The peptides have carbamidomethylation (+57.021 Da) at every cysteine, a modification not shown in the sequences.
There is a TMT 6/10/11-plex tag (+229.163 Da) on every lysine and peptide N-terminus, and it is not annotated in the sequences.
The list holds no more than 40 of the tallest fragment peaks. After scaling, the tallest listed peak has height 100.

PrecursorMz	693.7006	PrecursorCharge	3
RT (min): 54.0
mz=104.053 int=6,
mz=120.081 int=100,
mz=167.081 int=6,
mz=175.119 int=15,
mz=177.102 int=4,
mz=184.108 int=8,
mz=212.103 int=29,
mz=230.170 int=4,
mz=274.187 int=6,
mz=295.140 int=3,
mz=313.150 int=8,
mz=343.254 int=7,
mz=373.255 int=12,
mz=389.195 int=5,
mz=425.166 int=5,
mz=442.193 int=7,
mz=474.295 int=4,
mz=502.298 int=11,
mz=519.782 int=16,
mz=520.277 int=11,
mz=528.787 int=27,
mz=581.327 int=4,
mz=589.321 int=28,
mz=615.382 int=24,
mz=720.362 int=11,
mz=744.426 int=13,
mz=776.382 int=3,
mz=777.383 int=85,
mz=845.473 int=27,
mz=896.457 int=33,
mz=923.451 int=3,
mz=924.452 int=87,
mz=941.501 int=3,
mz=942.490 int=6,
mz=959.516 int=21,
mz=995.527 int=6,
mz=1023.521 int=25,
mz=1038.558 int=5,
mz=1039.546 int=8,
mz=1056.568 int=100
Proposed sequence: LMDMGFVPNTEIEVVR
Chance of being right: 99%
Modified residues: only the fixed ones
Intensity explained: 96%
Backbone bonds with an ion: 15 of 15
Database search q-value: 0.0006
Observed mass: 2078.080 Da
Fragment ions:
mz=104.053 int=6 "imm(M)",
mz=120.081 int=100 "imm(F)",
mz=167.081 int=6 "?",
mz=175.119 int=15 "y1",
mz=177.102 int=4 "?",
mz=184.108 int=8 "int PN-CO",
mz=212.103 int=29 "int PN",
mz=230.170 int=4 "whole tag",
mz=274.187 int=6 "y2",
mz=295.140 int=3 "int PNT-H2O",
mz=313.150 int=8 "int PNT",
mz=343.254 int=7 "b1",
mz=373.255 int=12 "y3",
mz=389.195 int=5 "?",
mz=425.166 int=5 "?",
mz=442.193 int=7 "int PNTE",
mz=474.295 int=4 "b2",
mz=502.298 int=11 "y4",
mz=519.782 int=16 "y9-H2O++",
mz=520.277 int=11 "y9-NH3++",
mz=528.787 int=27 "y9++",
mz=581.327 int=4 "?",
mz=589.321 int=28 "b3",
mz=615.382 int=24 "y5",
mz=720.362 int=11 "b4",
mz=744.426 int=13 "y6",
mz=776.382 int=3 "?",
mz=777.383 int=85 "b5",
mz=845.473 int=27 "y7",
mz=896.457 int=33 "a6",
mz=923.451 int=3 "?",
mz=924.452 int=87 "b6",
mz=941.501 int=3 "y8-H2O",
mz=942.490 int=6 "y8-NH3",
mz=959.516 int=21 "y8",
mz=995.527 int=6 "a7",
mz=1023.521 int=25 "b7",
mz=1038.558 int=5 "y9-H2O",
mz=1039.546 int=8 "y9-NH3",
mz=1056.568 int=100 "y9"

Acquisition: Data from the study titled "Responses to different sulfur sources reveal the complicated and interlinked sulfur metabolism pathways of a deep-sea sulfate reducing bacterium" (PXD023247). The sample was prepared from Oceanidesulfovibrio marinus. Sample conditions: run type: fraction series; strain: CS1; material: cells. The protein sample was treated with trypsin for digestion. The mass spectrometer used was Q Exactive Plus, with HCD as the fragmentation method.